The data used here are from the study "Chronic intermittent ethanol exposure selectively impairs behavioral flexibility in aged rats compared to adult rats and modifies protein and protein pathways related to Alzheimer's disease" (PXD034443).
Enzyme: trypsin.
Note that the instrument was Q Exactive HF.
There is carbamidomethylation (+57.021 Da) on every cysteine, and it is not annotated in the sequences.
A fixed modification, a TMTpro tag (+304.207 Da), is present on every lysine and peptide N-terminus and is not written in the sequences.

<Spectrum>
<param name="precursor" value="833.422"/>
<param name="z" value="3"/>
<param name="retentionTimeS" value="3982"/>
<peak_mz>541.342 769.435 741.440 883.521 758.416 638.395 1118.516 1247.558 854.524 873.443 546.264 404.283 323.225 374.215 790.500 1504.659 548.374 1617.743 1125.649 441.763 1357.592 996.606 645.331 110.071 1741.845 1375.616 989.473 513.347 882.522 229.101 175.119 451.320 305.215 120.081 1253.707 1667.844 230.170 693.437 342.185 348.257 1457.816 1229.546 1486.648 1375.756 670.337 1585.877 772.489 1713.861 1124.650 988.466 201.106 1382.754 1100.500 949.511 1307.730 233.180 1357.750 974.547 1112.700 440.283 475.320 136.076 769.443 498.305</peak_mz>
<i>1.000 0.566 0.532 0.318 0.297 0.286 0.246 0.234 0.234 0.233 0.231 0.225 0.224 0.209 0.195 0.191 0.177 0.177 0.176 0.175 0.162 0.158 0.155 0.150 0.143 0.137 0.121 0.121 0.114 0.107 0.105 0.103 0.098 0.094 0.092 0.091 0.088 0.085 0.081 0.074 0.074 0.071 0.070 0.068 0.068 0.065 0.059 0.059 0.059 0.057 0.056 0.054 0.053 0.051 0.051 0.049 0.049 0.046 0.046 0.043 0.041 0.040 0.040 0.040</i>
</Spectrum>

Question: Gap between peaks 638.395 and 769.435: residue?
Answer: For a gap of 131.040, the match is methionine (M), with residue mass 131.040.

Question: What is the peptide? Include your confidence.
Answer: VHPMILEQEEDDLVGDQAR - very high

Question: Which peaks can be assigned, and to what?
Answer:
541.342	b2
769.435	b4
741.440	a4
758.416	y7
638.395	b3
854.524	a5
873.443	y8
546.264	y5
404.283	b1
374.215	y3
441.763	b5++
1357.592	y12-NH3
645.331	y6
110.071	immonium H
513.347	a2
882.522	b5
229.101	int. PM
175.119	y1
305.215	cleaved tag
342.185	int. PMI
1124.650	b7
988.466	y9
201.106	int. PM-CO
498.305	b6++

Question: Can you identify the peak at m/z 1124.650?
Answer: m/z: 1124.650 | Ion: b7 | Description: the first 7 residues (VHPMILE), charge 1+

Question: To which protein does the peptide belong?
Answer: Methyltransferase 22, Kin17 lysine (Mettl22, D3Z9R2), residues 176 to 194 (other genes whose proteins hold it: 1).

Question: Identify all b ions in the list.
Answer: b1, b2, b3, b4, b5, b6 and b7.

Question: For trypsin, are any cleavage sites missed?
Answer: No.